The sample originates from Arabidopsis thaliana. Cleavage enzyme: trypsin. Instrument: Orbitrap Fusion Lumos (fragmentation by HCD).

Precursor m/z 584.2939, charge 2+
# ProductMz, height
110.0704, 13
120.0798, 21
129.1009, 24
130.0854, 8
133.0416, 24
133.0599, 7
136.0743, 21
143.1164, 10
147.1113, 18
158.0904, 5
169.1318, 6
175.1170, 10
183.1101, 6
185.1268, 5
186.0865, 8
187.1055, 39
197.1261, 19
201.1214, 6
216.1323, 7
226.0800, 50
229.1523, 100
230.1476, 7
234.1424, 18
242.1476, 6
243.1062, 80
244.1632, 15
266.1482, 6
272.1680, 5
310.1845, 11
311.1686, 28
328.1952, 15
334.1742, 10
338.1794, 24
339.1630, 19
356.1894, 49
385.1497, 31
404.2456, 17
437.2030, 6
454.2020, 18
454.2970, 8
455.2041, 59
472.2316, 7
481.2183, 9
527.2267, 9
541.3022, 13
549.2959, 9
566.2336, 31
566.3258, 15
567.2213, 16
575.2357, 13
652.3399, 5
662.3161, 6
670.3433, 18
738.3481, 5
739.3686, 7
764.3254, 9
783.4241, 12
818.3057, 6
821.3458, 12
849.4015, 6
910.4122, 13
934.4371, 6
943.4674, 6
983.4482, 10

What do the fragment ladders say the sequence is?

Neutral mass 1166.573 Da (precursor m/z 584.2939, 2+).

The y series goes from the C-terminus, and its starting value is water plus a proton (19.018):
y1 147.1113: +128.0935 = K
y2 234.1424: +87.0311 = S
y4 404.2456: +170.1032 = a mass that would fit A + V, or G + L/I
y5 541.3022: +137.0566 = H
y6 670.3433: +129.0411 = E
y7 783.4241: +113.0808 = L/I
MH+ minus the last y ion: 384.16 = a gap (residues unknown)

b series | from N-terminus | start H+ (1.007):
b(n) 385.1497: +384.1424 = a gap (residues unknown)
b(n) 764.3254: +379.1757 = a gap (residues unknown)
b(n) 821.3458: +57.0204 = G
b(n) 934.4371: +113.0913 = L/I
From the last b ion to the whole peptide (MH+, less water): 215.13 = a mass that would fit K + S

Partial sequence: (384.1424 Da)LEHGLSK. Any L could be I.

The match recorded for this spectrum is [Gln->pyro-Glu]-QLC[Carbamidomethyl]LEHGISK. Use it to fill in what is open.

384.1424: [Gln->pyro-Glu]-QLC[Carbamidomethyl], 384.147 by calculation
Its calculated mass is 1166.575 Da, and the precursor gives 1166.573.

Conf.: 0.99
Peak labels:
b3: 385.1497
imm C(cam): 133.0416
y1-H2O: 129.1009
a2: 197.1261
y1: 147.1113
y2: 234.1424
y6: 670.3433
y4: 404.2456
imm H: 110.0704
y5: 541.3022
y7: 783.4241
b7: 821.3458
b6: 764.3254
y1-NH3: 130.0854
y8++: 472.2316
y2-H2O: 216.1323
b8: 934.4371
y6-H2O: 652.3399